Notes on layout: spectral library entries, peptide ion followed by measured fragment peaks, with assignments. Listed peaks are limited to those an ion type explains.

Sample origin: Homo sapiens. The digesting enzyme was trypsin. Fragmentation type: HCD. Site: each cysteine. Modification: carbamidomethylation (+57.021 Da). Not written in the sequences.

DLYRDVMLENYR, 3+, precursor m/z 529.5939
102.055 4 imm E
104.053 36 imm M
136.076 9 imm Y
158.093 2 y1-NH3
175.119 17 y1
201.124 61 a2
229.118 10 b2
321.156 3 y2-NH3
338.182 5 y2
381.692 3 b6^2
435.196 5 y3-NH3
452.226 48 y3
563.256 11 y4-H2O
581.268 98 y4
598.298 6 y9^2
663.310 34 b5
670.826 3 y10-H2O^2
671.322 5 y10-NH3^2
676.346 3 y5-H2O
679.831 90 y10^2
694.353 100 y5
734.383 16 a6
762.378 67 b6
825.395 25 y6
865.421 11 a7
893.420 65 b7
1006.504 4 b8
1007.499 4 b8 isotope
P(correct): 0.99

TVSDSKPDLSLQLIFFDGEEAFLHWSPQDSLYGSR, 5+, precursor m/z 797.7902
120.081 61 imm F
136.076 7 imm Y
173.128 100 a2
201.123 43 b2
226.118 8 PQ internal
233.164 11 IF-CO internal
242.149 13 LQ internal
261.159 9 IF internal
267.148 18 FF-CO internal
295.143 7 FF internal
319.172 28 y3
341.144 12 PQD internal
410.169 18 FFD internal
428.177 6 SPQD internal
482.235 89 y4
511.748 23 y9^2
563.292 8 b11-H2O^2
595.319 19 y5
618.313 10 b6
627.319 12 b12-H2O^2
636.327 30 b12^2
654.342 9 PDLSLQ internal
682.349 32 y6
692.868 26 b13^2
749.408 8 b14^2
830.384 10 b8
846.910 7 y14^2
847.408 8 y14^2 isotope
882.422 12 y15^2
925.442 8 y8
946.949 8 y16^2
947.445 13 y16^2 isotope
1012.489 12 b10-H2O
1022.488 28 y9
1030.510 13 b10
1039.982 22 y18^2
1088.492 10 y19-H2O^2
1097.494 25 y19^2
1109.519 25 y10
1143.585 13 b11
1171.036 24 y20^2
1236.057 6 y21-NH3^2
1271.648 16 b12
1295.598 22 y11
1384.725 7 b13
P(correct): 0.99